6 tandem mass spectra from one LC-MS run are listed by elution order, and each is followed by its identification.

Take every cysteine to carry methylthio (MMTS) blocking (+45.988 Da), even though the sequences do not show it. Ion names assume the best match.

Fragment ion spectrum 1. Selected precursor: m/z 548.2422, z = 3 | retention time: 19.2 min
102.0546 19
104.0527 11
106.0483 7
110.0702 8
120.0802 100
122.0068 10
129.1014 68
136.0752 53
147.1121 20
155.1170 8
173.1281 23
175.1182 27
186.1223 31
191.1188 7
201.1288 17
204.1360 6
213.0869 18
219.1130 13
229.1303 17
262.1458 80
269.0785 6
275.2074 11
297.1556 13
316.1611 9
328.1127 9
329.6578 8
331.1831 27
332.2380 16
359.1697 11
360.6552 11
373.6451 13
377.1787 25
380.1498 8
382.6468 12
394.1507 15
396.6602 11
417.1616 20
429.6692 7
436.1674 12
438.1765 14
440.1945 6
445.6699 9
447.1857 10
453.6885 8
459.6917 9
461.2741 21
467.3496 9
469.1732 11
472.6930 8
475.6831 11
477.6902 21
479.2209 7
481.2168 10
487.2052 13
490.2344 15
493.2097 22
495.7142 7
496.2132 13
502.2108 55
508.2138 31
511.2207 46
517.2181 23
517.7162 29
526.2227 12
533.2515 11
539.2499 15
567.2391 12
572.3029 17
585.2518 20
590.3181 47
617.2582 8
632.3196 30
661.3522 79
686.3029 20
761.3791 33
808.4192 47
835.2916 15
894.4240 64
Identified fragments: y1 +K 147.1121, y2 +K 275.2074, y4 +EG 461.2741, y5 +E 590.3181, y6 +A 661.3522, y6^2 331.1831, y7 +F 808.4192, y8^2 +C 479.2209, b2 +(+26)-AD 213.0869, b3 +D 328.1127, b5 +KE 585.2518, b6 +T 686.3029, b7 +C 835.2916, y1-H2O 129.1014, y5-H2O 572.3029, b5-H2O 567.2391, imm. E 102.0546, imm. F 120.0802
Candidate: (+26)-ADDKETCFAEEGKK
Certainty: 90%
Explained intensity: 34%; Cleavages seen: 10 of 13; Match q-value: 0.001

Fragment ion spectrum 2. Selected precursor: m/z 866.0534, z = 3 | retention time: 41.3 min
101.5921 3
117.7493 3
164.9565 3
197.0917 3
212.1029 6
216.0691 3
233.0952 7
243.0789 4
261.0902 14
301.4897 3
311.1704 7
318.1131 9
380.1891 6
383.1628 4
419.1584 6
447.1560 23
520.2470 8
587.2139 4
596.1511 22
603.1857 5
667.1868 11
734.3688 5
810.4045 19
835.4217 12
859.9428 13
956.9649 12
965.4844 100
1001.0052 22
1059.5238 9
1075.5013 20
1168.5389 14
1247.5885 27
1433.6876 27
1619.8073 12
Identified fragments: y6 520.2470, y8 +TI 734.3688, y9 +T 835.4217, y11 +SH 1059.5238, y13 +ST 1247.5885, y15 +SV 1433.6876, y17 +SV 1619.8073, y17^2 810.4045, y18^2 +V 859.9428, y20^2 +PN 965.4844, y21^2 +A 1001.0052, y22^2 +C 1075.5013, y24^2 +GE 1168.5389, b2 +(+26)-M(ox)S 261.0902, b3 +G 318.1131, b4 +E 447.1560, b5 +C 596.1511, b6 +A 667.1868, y20-NH3^2 956.9649, b2-CH4SO 197.0917, b2-H2O 243.0789, b6-CH4SO 603.1857, a2 233.0952, a4 419.1584, int(PN) 212.1029, int(PNV) 311.1704
Candidate: (+26)-M(ox)SGECAPNVSVSVSTSHTTISGGGSR
Certainty: 90%
Explained intensity: 94%; Cleavages seen: 13 of 25; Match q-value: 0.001

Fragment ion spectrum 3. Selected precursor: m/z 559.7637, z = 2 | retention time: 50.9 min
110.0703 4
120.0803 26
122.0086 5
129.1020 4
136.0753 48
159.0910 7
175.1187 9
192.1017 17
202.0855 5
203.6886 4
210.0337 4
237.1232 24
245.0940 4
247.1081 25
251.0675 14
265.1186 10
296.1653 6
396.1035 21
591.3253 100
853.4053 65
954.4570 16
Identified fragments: y1 +R 175.1187, y5 591.3253, y5^2 296.1653, y7 +CL 853.4053, y8 +T 954.4570, b2 +YT 265.1186, b2-H2O 247.1081, b3-H2O 396.1035, a2 237.1232, imm. Y 136.0753
Candidate: YTCLPGYVR picked at isotope +1
Certainty: 99%
Explained intensity: 78%; Cleavages seen: 4 of 8; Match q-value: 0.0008

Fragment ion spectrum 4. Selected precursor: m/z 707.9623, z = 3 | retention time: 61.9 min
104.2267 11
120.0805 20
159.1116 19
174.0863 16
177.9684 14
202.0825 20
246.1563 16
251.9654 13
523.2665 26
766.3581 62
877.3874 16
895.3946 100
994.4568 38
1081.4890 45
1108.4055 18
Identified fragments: y2 +AR 246.1563, y4 +NY 523.2665, y6 +NE 766.3581, y7 +E 895.3946, y8 +V 994.4568, y9 +S 1081.4890, b2 +NS 202.0825, y7-H2O 877.3874, b10-H2O 1108.4055, a2 174.0863, imm. F 120.0805
Candidate: NSFEDPCSLSVENENYAR picked at isotope +2
Certainty: 90%
Explained intensity: 87%; Cleavages seen: 7 of 17; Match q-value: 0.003

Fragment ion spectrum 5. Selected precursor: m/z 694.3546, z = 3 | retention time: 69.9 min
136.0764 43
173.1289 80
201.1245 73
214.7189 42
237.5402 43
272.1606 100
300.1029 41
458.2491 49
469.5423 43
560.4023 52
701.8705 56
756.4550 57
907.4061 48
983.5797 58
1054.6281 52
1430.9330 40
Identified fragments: y3 +PWR 458.2491, y6 +AVK 756.4550, y9 +AGV 983.5797, y10 +A 1054.6281, y13^2 +ACQ 701.8705, b2 +SL 201.1245, b3 +A 272.1606, a2 173.1289, imm. Y 136.0764
Candidate: SLAAYTAACQAAGVAVKPWR picked at isotope +1
Certainty: 90%
Explained intensity: 65%; Cleavages seen: 7 of 19; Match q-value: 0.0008

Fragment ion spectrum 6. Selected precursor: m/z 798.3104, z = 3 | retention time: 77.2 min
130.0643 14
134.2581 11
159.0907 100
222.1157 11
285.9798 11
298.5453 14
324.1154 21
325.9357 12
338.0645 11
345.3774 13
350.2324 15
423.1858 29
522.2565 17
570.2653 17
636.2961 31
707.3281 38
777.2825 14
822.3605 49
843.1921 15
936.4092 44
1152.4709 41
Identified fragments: y2 +CR 324.1154, y3 +V 423.1858, y4 +V 522.2565, y5 +N 636.2961, y6 +A 707.3281, y7 +D 822.3605, y8 +N 936.4092, y10 +DT 1152.4709, b6-H2O 570.2653, imm. W 159.0907
Candidate: GSWGTVCDDSWDTNDANVVCR picked at isotope +1
Certainty: 90%
Explained intensity: 73%; Cleavages seen: 8 of 20; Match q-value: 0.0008

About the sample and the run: Taxon: Homo sapiens. The study tests whether human amniotic fluid glycoproteins bind the macrophage galactose-type C-type lectin (MGL, CLEC10A), a possible immunoregulatory route during pregnancy. Amniotic fluid proteins were isolated by MGL pull-down and by the GalNAc-binding lectins WFL and VVL, and identified by LC-MS/MS. MGL-isolated proteins were also separated by gel into fractions. Conditions of this sample: material: amniotic fluid. enzyme=trypsin. The instrument was Orbitrap Exploris 480.